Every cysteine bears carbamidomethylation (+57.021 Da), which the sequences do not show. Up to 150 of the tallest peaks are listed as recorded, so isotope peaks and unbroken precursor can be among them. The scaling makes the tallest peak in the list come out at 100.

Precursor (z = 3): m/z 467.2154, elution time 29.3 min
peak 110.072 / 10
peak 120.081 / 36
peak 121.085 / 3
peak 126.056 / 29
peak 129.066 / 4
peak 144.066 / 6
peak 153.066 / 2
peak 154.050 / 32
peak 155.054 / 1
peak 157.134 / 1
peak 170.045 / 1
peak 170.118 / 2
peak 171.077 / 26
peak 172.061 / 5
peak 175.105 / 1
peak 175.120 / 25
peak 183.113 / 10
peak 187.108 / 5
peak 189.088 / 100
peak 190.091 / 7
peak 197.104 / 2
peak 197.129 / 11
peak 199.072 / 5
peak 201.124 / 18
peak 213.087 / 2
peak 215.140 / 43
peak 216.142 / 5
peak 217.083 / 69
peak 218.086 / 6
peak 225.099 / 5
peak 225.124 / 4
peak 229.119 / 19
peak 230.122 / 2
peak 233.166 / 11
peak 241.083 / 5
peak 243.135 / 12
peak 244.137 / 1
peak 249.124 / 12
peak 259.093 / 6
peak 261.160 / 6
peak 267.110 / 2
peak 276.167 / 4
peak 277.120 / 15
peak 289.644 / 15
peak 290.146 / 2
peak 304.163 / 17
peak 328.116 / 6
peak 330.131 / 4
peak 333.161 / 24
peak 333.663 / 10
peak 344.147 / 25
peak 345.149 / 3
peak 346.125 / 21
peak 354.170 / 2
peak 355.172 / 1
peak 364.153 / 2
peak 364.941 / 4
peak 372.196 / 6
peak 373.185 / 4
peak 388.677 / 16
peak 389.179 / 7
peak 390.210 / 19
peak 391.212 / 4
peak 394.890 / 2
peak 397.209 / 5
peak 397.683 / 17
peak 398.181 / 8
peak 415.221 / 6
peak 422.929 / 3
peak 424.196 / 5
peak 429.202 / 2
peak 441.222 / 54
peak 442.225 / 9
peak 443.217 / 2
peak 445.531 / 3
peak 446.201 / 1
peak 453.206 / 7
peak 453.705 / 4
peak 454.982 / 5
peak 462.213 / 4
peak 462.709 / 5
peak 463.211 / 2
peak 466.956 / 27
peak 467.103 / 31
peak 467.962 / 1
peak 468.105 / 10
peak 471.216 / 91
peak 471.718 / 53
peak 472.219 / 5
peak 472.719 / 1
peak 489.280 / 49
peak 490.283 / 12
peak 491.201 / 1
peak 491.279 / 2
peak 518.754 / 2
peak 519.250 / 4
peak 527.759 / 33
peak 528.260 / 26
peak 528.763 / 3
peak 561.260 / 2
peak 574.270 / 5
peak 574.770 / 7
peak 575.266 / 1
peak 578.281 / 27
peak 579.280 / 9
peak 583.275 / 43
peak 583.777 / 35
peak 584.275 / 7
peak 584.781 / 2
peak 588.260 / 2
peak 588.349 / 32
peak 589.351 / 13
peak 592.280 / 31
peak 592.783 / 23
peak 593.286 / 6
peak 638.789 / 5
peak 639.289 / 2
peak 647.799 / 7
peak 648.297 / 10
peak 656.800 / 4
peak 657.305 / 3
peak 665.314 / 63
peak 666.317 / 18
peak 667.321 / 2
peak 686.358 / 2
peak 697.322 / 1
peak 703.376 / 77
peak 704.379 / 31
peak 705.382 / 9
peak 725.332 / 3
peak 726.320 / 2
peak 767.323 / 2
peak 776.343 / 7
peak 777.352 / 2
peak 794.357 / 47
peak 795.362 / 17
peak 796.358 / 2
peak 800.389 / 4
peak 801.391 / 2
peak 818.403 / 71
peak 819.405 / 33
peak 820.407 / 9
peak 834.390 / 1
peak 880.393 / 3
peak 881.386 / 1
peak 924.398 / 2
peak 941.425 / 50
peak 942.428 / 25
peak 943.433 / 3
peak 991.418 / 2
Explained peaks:
m/z 175.120: y1 +R
m/z 304.163: y2 +E
m/z 441.222: y3 +H
m/z 578.281: y4 +H
m/z 289.644: y4++
m/z 665.314: y5 +S
m/z 333.161: y5++
m/z 794.357: y6 +E
m/z 397.683: y6++
m/z 941.425: y7 +F
m/z 471.216: y7++
m/z 527.759: y8++ +I
m/z 592.280: y9++ +E
m/z 656.800: y10++ +E
m/z 217.083: b2 +SE
m/z 346.125: b3 +E
m/z 424.196: y3-NH3
m/z 561.260: y4-NH3
m/z 776.343: y6-H2O
m/z 388.677: y6-H2O++
m/z 924.398: y7-NH3
m/z 462.213: y7-H2O++
m/z 518.754: y8-H2O++
m/z 519.250: y8-NH3++
m/z 583.275: y9-H2O++
m/z 647.799: y10-H2O++
m/z 199.072: b2-H2O
m/z 328.116: b3-H2O
m/z 189.088: a2
m/z 197.104: int SH-CO
m/z 215.140: int EI-CO
m/z 225.099: int SH
m/z 225.124: int EI-H2O
m/z 233.166: int IF-CO
m/z 241.083: int EE-H2O
m/z 243.135: int EI
m/z 249.124: int FE-CO
m/z 259.093: int EE
m/z 261.160: int IF
m/z 267.110: int HE
m/z 277.120: int FE
m/z 364.153: int FES
m/z 491.201: int ESHH
m/z 110.072: Imm-H
m/z 120.081: Imm-F
m/z 121.085: Imm-F M+1
m/z 190.091: a2 M+1
m/z 216.142: int EI-CO M+1
m/z 218.086: b2 M+1
m/z 244.137: int EI M+1
m/z 290.146: y4++ M+1
m/z 333.663: y5++ M+1
m/z 389.179: y6-H2O++ M+1
m/z 398.181: y6++ M+1
m/z 442.225: y3 M+1
m/z 471.718: y7++ M+1
m/z 472.219: y7++ M+2
m/z 472.719: y7++ M+3
m/z 528.260: y8++ M+1
m/z 528.763: y8++ M+2
m/z 579.280: y4 M+1
m/z 583.777: y9-H2O++ M+1
m/z 584.275: y9-H2O++ M+2
m/z 584.781: y9-H2O++ M+3
m/z 592.783: y9++ M+1
m/z 593.286: y9++ M+2
m/z 648.297: y10-H2O++ M+1
m/z 657.305: y10++ M+1
m/z 666.317: y5 M+1
m/z 667.321: y5 M+2
m/z 777.352: y6-H2O M+1
m/z 795.362: y6 M+1
m/z 796.358: y6 M+2
m/z 942.428: y7 M+1
m/z 943.433: y7 M+2
Candidate sequences:
- SEEIFESHHER | 99%
Molecular formula: C59H86N18O22; Calculated monoisotopic mass: 1398.6164 Da; Mass error: +5.7 ppm; Share of listed intensity explained: 63%; Bonds covered: 10 of 10; Source protein: Probable guanine nucleotide exchange factor MCF2L2 (MCF2L2, Q86YR7); Species: Homo sapiens; Stretches of unproven order: none

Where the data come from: Organism of origin: Homo sapiens. The proteins underwent trypsin digestion. For these spectra the fragmentation method was HCD.